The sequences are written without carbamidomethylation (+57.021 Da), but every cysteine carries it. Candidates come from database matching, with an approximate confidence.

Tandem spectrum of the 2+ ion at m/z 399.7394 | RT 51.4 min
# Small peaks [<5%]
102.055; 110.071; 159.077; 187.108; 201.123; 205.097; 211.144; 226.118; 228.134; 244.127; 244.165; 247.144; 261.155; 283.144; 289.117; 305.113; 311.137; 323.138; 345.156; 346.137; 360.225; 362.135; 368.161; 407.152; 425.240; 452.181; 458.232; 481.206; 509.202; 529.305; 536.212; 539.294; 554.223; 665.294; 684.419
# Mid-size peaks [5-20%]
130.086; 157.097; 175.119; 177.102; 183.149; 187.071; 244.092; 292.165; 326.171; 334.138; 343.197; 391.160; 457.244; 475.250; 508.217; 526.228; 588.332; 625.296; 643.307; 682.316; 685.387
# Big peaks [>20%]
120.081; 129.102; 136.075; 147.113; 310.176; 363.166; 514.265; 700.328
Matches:
1. IPIDVNK (confidence 0.99)
Elemental formula: C36H63N9O11
Matched intensity: 22%
Protein: cysteine desulfurase (DPMN_070462, A0A9D3Z366)
Residues: 214-220
Neutral mass: 797.464 Da
Fragment annotation:
147.113  y1
261.155  y2
360.225  y3
475.250  y4
588.332  y5
685.387  y6
343.197  y6 2+
211.144  b2
129.102  y1-H2O
130.086  y1-NH3
244.127  y2-NH3
457.244  y4-H2O
183.149  a2

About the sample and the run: Sample source (organism): Dreissena rostriformis bugensis. Experimental condition: material: digestive gland. Enzyme: trypsin. These spectra were measured on Q Exactive HF-X.